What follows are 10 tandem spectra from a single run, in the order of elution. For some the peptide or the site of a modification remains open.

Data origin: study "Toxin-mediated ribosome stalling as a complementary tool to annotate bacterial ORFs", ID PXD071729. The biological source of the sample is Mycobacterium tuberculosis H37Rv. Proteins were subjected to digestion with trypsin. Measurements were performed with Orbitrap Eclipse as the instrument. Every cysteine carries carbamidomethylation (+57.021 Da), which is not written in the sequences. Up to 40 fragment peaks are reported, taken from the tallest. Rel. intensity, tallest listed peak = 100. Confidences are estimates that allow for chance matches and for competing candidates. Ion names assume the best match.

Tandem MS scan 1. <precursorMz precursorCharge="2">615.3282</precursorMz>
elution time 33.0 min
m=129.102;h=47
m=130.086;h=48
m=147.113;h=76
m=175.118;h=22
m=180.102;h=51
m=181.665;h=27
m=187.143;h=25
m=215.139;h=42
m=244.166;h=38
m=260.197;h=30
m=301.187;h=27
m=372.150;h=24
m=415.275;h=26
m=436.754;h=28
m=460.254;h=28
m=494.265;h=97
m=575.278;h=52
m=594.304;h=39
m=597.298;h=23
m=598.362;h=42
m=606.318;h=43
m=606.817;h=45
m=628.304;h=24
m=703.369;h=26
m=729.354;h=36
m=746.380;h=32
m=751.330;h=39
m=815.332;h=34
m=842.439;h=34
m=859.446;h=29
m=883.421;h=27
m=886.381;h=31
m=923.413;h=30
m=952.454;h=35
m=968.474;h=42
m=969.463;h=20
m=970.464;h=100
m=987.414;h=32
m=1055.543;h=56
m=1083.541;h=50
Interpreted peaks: 129.102 is y1-H2O, 130.086 is y1-NH3, 147.113 is y1, 215.139 is a2, 260.197 is y2, 436.754 is y8(2+), 494.265 is y9(2+), 606.318 is prec-H2O(2+), 606.817 is prec-NH3(2+), 628.304 is b5, 883.421 is b8, 952.454 is b9-H2O, 970.464 is b9, 1055.543 is a10, 1083.541 is b10
Peptide: LEDRNPTGSIK (99%)
Matched intensity: 48% | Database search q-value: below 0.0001

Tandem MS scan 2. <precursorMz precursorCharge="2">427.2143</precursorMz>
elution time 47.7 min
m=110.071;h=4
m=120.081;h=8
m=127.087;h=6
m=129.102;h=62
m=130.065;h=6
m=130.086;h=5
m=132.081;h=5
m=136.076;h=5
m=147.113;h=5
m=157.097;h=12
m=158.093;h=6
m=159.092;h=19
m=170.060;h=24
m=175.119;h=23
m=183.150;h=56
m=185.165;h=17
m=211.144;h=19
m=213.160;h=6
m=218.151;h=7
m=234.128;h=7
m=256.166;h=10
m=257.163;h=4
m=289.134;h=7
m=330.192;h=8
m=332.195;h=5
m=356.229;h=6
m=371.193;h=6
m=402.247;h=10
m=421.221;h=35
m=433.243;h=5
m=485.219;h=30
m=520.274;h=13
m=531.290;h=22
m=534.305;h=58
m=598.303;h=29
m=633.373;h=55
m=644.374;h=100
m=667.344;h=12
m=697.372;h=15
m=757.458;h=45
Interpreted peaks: 120.081 is F immonium, 129.102 is y1-H2O, 130.086 is y1-NH3, 147.113 is y1, 159.092 is W immonium, 218.151 is y2, 332.195 is y3, 433.243 is y4, 520.274 is y5, 667.344 is y6
Peptide: WFSTNAK (90%)
Matched intensity: 18% | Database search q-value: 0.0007
Looks chimeric with: GVVLYM[Oxidation]R [z=2] - 157.097 is b2, 175.119 is y1, 256.166 is b3, 485.219 is y3, 598.303 is y4, 697.372 is y5

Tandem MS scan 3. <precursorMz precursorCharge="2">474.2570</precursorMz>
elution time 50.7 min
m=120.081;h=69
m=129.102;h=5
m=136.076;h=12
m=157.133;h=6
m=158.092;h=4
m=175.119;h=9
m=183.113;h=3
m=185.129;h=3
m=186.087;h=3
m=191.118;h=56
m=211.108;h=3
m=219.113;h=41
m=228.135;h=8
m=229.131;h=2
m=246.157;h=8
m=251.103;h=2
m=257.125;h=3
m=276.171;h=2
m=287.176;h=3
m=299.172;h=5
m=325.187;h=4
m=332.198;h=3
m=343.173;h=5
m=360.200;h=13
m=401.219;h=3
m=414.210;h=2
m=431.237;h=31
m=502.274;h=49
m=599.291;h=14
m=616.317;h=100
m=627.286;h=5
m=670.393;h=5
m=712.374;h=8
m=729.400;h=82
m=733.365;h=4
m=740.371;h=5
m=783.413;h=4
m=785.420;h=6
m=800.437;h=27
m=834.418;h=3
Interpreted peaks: 120.081 is F immonium, 157.133 is AL-CO internal, 158.092 is y1-NH3, 175.119 is y1, 185.129 is AL internal, 186.087 is NA internal, 191.118 is a2, 219.113 is b2, 228.135 is LN internal, 229.131 is y2-NH3, 246.157 is y2, 257.125 is NAA internal, 299.172 is ALN internal, 332.198 is b3, 343.173 is y3-NH3, 360.200 is y3, 414.210 is y4-NH3, 431.237 is y4, 502.274 is y5, 599.291 is y6-NH3, 616.317 is y6, 712.374 is y7-NH3, 729.400 is y7, 783.413 is y8-NH3, 800.437 is y8
Peptide: FALNAANAR (99%)
Matched intensity: 89% | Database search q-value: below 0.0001

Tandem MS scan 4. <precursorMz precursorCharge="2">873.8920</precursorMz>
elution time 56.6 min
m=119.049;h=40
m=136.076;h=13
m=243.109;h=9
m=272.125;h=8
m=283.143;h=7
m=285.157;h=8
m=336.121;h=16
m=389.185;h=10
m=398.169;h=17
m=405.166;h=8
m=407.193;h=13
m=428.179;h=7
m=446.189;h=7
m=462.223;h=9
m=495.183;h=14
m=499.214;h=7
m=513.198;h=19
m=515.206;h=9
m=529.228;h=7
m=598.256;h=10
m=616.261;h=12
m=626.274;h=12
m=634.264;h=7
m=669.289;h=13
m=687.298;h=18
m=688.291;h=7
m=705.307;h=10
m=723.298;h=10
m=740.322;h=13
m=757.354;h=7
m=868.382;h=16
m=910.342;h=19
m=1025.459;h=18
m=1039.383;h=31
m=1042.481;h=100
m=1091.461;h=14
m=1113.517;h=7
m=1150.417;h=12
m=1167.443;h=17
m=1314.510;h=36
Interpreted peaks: 285.157 is y3-H2O, 398.169 is PGAGD internal, 513.198 is PGAGDD internal, 616.261 is b7-H2O, 634.264 is b7, 687.298 is b8-H2O, 705.307 is b8, 1025.459 is y11-NH3, 1042.481 is y11, 1113.517 is y12
Peptide: SATSTDAAPGAGDDLNQGV (60%)

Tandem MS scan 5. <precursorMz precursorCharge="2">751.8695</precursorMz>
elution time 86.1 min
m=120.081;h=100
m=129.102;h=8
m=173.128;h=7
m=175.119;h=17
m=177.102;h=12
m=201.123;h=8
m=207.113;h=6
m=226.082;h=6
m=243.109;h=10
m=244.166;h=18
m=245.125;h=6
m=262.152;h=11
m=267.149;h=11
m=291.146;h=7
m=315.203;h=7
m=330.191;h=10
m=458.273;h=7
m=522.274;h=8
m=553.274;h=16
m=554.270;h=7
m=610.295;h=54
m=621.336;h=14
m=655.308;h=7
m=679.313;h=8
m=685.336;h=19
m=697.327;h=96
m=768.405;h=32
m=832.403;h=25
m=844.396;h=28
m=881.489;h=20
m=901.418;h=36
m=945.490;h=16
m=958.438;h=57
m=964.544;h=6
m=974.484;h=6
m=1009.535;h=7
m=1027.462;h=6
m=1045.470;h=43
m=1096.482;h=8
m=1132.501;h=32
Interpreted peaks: 120.081 is F immonium, 175.119 is y1, 245.125 is y2-NH3, 262.152 is y2, 458.273 is y4-CH4SO, 522.274 is y4, 621.336 is y5-CH4SO, 685.336 is y5, 768.405 is y6-CH4SO, 832.403 is y6, 881.489 is y7-CH4SO, 945.490 is y7
Peptide: VSENQLFYLM[Oxidation]SR (99%)
Matched intensity: 34% | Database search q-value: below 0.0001

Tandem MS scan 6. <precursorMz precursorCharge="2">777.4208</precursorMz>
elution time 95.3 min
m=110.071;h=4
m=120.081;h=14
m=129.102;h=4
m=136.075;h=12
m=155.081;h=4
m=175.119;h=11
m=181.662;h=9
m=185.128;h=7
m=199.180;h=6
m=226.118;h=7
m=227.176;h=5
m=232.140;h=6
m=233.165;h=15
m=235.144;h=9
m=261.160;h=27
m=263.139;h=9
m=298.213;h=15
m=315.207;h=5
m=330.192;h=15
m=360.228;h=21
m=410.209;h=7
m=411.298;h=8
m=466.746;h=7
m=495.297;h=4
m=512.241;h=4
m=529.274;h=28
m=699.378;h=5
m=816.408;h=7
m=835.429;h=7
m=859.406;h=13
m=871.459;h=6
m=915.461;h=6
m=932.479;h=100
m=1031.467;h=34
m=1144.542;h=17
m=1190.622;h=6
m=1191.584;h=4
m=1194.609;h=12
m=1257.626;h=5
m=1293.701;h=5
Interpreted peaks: 120.081 is F immonium, 136.075 is Y immonium, 155.081 is PG internal, 175.119 is y1, 226.118 is PGA internal, 233.165 is a2, 235.144 is VY-CO internal, 261.160 is b2, 263.139 is VY internal, 360.228 is b3, 466.746 is y10(2+), 835.429 is y9, 915.461 is y10-NH3, 932.479 is y10, 1194.609 is y12
Peptide: FLVYVPGASSTGISR (90%)
Matched intensity: 53% | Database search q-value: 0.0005

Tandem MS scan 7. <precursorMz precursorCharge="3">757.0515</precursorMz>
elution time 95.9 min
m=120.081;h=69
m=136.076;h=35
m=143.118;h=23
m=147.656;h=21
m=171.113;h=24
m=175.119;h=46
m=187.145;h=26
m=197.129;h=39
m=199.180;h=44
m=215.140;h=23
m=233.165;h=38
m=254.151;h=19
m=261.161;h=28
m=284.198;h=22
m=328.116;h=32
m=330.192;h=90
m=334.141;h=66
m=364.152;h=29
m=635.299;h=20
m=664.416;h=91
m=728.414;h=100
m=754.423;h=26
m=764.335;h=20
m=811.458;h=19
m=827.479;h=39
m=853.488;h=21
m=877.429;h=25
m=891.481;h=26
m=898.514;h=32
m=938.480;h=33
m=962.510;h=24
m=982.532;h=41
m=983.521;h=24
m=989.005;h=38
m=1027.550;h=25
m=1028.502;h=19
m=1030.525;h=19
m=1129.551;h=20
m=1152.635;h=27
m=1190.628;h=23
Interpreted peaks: 187.145 is a2, 197.129 is b2-H2O, 215.140 is b2, 754.423 is y7, 853.488 is y8, 982.532 is y9, 1152.635 is y11
Peptide: LTEPDDMLTTGIEVEARPPGK (90%)
Matched intensity: 15% | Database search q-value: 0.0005

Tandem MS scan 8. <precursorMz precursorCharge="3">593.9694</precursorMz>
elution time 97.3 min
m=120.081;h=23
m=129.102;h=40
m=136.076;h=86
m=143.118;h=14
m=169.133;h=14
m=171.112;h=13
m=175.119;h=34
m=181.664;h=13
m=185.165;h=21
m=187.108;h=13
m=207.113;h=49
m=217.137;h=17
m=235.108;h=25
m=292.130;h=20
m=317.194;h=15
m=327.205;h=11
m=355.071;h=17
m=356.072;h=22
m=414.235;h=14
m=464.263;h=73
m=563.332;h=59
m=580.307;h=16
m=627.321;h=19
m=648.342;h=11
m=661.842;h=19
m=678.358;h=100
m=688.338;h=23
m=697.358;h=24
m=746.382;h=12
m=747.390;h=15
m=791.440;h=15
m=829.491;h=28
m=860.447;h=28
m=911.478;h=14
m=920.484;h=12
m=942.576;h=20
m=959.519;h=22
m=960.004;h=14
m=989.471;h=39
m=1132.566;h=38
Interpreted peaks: 120.081 is F immonium, 136.076 is Y immonium, 143.118 is GI-CO internal, 171.112 is GI internal, 175.119 is y1, 207.113 is a2, 235.108 is b2, 292.130 is b3, 317.194 is y3, 414.235 is GIKD internal, 464.263 is y4, 563.332 is y5, 648.342 is b6, 678.358 is y6, 791.440 is y7, 920.484 is y8, 989.471 is b9, 1132.566 is y10
Peptide: YAGIKDPDEIDVFAAR (99%)
Matched intensity: 60% | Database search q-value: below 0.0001

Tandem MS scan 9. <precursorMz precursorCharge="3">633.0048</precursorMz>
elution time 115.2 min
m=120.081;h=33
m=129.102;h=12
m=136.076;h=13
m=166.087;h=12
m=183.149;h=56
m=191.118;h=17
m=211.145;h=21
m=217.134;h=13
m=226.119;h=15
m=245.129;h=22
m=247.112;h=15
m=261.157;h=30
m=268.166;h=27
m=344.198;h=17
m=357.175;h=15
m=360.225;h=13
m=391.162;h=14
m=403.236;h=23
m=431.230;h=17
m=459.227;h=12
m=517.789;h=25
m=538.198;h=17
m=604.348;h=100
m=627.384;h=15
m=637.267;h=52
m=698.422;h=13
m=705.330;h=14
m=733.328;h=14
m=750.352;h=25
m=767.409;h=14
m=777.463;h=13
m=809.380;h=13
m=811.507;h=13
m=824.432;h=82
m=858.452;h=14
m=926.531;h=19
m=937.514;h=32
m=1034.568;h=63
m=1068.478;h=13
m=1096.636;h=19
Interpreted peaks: 120.081 is F immonium, 129.102 is y1-H2O, 136.076 is Y immonium, 183.149 is LP-CO internal, 211.145 is LP internal, 217.134 is PF-CO internal, 245.129 is PF internal, 247.112 is b2, 261.157 is y2, 268.166 is PLG internal, 344.198 is PFV internal, 357.175 is NEL internal, 360.225 is y3, 391.162 is FNE internal, 431.230 is PLGY internal, 517.789 is y9(2+), 538.198 is M[Oxidation]FNE internal, 604.348 is y5, 637.267 is b5, 733.328 is b6-NH3, 750.352 is b6, 767.409 is y6, 824.432 is y7, 937.514 is y8, 1034.568 is y9
Peptide: VM[Oxidation]FNELLPLGYPFVNK (99%)
Matched intensity: 77% | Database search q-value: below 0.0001

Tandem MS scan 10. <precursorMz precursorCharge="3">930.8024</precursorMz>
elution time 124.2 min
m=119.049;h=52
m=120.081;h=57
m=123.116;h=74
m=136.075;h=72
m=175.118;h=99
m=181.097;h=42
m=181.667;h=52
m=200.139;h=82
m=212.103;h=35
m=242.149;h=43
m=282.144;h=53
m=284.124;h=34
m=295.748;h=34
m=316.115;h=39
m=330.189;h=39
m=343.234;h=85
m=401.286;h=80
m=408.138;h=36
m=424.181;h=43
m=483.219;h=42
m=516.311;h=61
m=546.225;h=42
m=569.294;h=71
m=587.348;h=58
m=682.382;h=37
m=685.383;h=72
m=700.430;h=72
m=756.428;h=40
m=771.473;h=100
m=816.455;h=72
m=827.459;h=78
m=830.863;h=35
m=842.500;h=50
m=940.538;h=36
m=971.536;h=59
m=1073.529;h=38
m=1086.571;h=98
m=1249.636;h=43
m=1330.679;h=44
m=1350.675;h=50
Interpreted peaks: 136.075 is Y immonium, 175.118 is y1, 316.115 is DEA internal, 401.286 is y3, 408.138 is YDE internal, 516.311 is y4, 546.225 is b5, 569.294 is PLTAAD internal, 587.348 is y5, 700.430 is y6, 771.473 is y7, 842.500 is y8, 971.536 is y9, 1086.571 is y10, 1249.636 is y11, 1350.675 is y12
Peptide: MDPTTPLTAADIVNTYDEAALADILR (90%)
Matched intensity: 46% | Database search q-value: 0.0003